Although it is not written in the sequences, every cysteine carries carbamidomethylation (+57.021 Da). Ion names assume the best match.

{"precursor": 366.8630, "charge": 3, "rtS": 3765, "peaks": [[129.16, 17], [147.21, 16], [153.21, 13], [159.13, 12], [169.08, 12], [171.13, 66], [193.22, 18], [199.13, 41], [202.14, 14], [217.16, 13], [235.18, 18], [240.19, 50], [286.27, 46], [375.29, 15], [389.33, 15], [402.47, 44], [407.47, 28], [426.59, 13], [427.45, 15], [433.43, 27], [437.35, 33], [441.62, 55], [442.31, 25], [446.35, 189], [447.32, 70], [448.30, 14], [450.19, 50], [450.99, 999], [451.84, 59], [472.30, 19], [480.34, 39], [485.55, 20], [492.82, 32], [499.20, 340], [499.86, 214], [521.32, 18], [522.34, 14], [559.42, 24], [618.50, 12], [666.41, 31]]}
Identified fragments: [(171.13, "a2"), (199.13, "b2"), (402.47, "y6++"), (433.43, "b4"), (450.99, "y7++"), (480.34, "y4"), (499.20, "y8++"), (666.41, "y5")]
Sequence: TPPHWYGLK
Confidence in the match: 99%
Lower-ranked matches: none in contention
Precursor error: +1.2 ppm
Explained intensity: 58%
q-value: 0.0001
Protein's organism: Bdellovibrio bacteriovorus
Neutral mass: 1097.567 Da

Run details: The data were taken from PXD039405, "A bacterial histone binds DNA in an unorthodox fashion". The protease here was trypsin. The spectra were recorded with CID fragmentation. Fragment tolerance: 0.5 m/z.